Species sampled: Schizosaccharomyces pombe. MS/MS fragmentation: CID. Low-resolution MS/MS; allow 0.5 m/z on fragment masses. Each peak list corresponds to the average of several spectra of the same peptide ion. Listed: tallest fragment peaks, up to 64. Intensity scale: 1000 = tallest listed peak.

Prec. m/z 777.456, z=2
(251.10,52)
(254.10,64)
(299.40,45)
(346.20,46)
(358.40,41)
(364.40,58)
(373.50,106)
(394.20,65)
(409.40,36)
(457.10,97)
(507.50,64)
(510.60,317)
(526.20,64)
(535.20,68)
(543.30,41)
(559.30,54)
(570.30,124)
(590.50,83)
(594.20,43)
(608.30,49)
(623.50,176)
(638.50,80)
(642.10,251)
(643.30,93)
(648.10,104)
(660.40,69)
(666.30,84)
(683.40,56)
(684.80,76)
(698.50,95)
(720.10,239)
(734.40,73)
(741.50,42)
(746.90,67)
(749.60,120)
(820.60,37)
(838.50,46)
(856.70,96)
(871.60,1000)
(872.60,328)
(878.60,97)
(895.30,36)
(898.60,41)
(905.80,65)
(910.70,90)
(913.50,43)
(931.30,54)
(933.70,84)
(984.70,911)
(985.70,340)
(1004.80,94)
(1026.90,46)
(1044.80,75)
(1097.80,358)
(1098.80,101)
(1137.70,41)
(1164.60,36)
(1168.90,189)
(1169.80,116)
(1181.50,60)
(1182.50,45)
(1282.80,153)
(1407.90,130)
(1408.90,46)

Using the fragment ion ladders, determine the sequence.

In neutral form, the 2+ precursor at m/z 777.456 has a mass of 1552.897 Da.

y ladder as read from the C-terminus, with water plus a proton (19.018) as the base:
y? 373.50: +354.48 = a stretch of undetermined residues
y? 510.60: +137.10 = H
y? 623.50: +112.90 = L/I
y? 871.60: +248.10 = a gap that fits F + T, or M(+15.99) + T (order open)
y? 984.70: +113.10 = L/I
y? 1097.80: +113.10 = L/I
y? 1168.90: +71.10 = A
y? 1282.80: +113.90 = N
Delta mass, final y ion to intact peptide (MH+): 271.10 = a gap that fits D + R (order open)

Reading the b ions from the N-terminus, with a proton (1.007) as the start:
b? 457.10: +456.09 = a stretch of undetermined residues
b? 570.30: +113.20 = L/I
b? 683.40: +113.10 = L/I
b? 1044.80: +361.40 = a stretch of undetermined residues
b? 1407.90: +363.10 = a stretch of undetermined residues
Gap between the last b ion and the whole peptide (MH+, less water): 127.99 = K/Q

Joining the ladders at b 1407.90 and y 373.50: 226.49 = a gap that fits E + P, or L/I + L/I (order open)

These singly charged ions give only part of the sequence: <gap 271.10>NALL<gap 248.10>LH<gap 226.49>(K/Q). L stands for leucine or isoleucine, which have the same mass.

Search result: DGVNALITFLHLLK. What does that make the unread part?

- DGV: calculated 271.117, observed 271.10
- TF: calculated 248.116, observed 248.10
- LL: calculated 226.168, observed 226.49
Peptide mass: 1552.898 Da (calculated).

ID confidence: high
Peaks accounted for:
373.50	y3
510.60	y4
623.50	y5
871.60	y7
984.70	y8
1097.80	y9
1168.90	y10
1282.80	y11
642.10	y11^2
720.10	y13^2
457.10	b5
570.30	b6
683.40	b7
1044.80	b10
648.10	b12^2
1407.90	b13
254.10	b3-H2O
666.30	b7-NH3
913.50	b9-H2O
1164.60	b11-NH3
358.40	a4
872.60	y7 13C
985.70	y8 13C
1098.80	y9 13C
1169.80	y10 13C
1408.90	b13 13C